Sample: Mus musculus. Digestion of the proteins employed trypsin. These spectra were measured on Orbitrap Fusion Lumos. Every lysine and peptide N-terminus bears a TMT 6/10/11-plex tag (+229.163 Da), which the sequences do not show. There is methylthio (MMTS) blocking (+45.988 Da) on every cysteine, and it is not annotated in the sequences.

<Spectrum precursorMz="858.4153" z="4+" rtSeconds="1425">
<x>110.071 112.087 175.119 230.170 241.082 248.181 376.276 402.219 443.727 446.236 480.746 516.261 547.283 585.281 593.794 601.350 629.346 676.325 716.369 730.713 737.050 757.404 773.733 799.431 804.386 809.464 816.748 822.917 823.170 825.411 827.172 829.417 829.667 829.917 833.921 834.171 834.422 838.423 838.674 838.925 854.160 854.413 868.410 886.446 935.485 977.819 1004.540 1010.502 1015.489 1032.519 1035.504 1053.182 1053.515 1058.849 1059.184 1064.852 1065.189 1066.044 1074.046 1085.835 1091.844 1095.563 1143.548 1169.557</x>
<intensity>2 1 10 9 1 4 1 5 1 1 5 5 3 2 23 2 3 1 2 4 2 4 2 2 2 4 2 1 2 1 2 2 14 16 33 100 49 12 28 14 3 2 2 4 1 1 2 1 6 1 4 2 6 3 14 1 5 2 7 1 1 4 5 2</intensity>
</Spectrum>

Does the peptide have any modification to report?
Yes - phosphorylation on T17.

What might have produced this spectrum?
GDNLQEEQPKGSAGHGT[+79.9663]PERQETAAER (90%) or GDNLQEEQPKGS[+79.9663]AGHGTPERQETAAER (10%)
Same sequence; the site is what is uncertain.

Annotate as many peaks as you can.
834.171: prec-H3PO4^4+ 13C | 834.422: prec-H3PO4^4+ 13C2 | 833.921: prec-H3PO4^4+ | 593.794: y10^2+ | 175.119: y1 | 230.170: intact tag | 1074.046: b17-H3PO4^2+ | 1015.489: b7 | 516.261: b3 | 402.219: b2 | 1143.548: b8 | 480.746: y8^2+ | 1095.563: y19-H3PO4^2+ | 886.446: b6 | 757.404: b5 | 629.346: b4 | 547.283: y5 | 854.160: prec-NH3^4+ | 799.431: b10^2+ | 110.071: imm. H | 585.281: y10-NH3^2+ | 601.350: a4 | 854.413: prec-NH3^4+ 13C | 1169.557: y10-NH3 | 804.386: y7 | 868.410: y17-H3PO4^2+ | 446.236: y4 | 935.485: b14^2+ | 676.325: y6 | 112.087: imm. R-NH3